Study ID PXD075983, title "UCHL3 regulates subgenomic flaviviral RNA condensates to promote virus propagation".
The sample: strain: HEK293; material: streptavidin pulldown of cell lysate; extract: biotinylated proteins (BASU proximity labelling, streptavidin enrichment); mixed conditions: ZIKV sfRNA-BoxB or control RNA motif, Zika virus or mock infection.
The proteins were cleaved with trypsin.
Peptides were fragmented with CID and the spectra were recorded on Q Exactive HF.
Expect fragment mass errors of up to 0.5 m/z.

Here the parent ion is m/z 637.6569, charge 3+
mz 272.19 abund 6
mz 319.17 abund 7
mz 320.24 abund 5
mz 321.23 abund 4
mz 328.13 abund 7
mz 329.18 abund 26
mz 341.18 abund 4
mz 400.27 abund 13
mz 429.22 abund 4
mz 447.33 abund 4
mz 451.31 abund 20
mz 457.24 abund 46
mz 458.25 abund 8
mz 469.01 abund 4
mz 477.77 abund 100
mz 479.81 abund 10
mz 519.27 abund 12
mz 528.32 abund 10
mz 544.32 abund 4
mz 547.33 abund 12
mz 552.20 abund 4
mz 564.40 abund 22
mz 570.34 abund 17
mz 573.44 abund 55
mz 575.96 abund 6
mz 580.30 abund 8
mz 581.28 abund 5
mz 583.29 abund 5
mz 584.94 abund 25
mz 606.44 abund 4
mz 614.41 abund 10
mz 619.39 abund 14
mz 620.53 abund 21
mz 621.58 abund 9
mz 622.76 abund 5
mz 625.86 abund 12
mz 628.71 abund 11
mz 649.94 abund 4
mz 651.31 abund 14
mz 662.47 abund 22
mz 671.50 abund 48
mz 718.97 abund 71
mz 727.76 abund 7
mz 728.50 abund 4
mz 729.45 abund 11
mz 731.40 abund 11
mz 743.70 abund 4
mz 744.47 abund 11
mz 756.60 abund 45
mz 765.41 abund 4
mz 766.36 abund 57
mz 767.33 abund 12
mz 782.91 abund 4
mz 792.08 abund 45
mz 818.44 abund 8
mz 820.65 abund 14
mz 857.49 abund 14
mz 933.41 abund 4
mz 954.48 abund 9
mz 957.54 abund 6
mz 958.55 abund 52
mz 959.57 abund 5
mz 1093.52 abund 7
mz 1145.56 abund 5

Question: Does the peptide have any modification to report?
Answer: Yes, it has a TMTpro tag on the N-terminus.

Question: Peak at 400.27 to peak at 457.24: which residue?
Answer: The residue mass of glycine (G) is 57.02, which matches the gap of 56.97.

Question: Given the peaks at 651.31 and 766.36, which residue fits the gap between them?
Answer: Difference 115.05, in line with aspartate (D) (residue mass 115.03).

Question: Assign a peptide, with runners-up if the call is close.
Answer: [TMTpro]-AGFADPDDFTLGAGPR, 0.99

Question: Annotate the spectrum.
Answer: y2 = 272.19; y3 = 329.18; y4 = 400.27; y5 = 457.24; y5 13C = 458.25; b8 2+ = 547.33; y11-H2O 2+ = 564.40; y6 = 570.34; y11 2+ = 573.44; b3 = 580.30; b4 = 651.31; b10-H2O 2+ = 662.47; b10 2+ or y7 = 671.50; b11-H2O 2+ = 718.97; b11 2+ = 727.76; b12 2+ = 756.60; b5 = 766.36; b5 13C = 767.33; b13-H2O 2+ = 782.91; b13 2+ = 792.08; y8 = 818.44; b14 2+ = 820.65; y9 = 933.41; b8 = 1093.52; y11 = 1145.56

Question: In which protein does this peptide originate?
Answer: Protein FAM83H (FAM83H, Q6ZRV2), residues 481 to 496.

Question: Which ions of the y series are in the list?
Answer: y2, y3, y4, y5, y6, y8, y9 and y11.

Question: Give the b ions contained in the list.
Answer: b3, b4, b5, b8, b11, b12, b13 and b14.

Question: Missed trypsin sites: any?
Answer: It has none.